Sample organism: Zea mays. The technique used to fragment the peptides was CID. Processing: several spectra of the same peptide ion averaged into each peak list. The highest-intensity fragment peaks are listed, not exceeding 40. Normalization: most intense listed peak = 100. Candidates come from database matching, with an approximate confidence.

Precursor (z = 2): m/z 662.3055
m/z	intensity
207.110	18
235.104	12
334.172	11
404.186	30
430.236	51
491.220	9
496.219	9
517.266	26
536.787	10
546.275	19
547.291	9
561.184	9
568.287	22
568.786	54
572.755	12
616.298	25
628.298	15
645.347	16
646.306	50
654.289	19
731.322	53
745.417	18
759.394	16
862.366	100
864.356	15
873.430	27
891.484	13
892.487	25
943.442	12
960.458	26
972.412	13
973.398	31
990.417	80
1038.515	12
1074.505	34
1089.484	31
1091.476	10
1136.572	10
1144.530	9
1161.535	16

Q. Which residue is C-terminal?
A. The residue is lysine (K).

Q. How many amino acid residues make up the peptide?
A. Peptide length = 11 residues.

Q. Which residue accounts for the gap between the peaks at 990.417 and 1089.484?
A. gap=99.067; residue=valine (V); residue mass=99.068

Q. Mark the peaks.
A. 207.110 is a2, 235.104 is b2, 334.172 is b3, 430.236 is y3, 616.298 is y5, 731.322 is y6, 862.366 is y7, 972.412 is y8-H2O, 973.398 is b9-H2O, 990.417 is y8, 1089.484 is y9

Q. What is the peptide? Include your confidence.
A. AYVQMDGEPWK
Probability correct: 99%

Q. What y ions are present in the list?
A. y3, y5, y6, y7, y8 and y9.

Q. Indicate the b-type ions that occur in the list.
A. b2 and b3.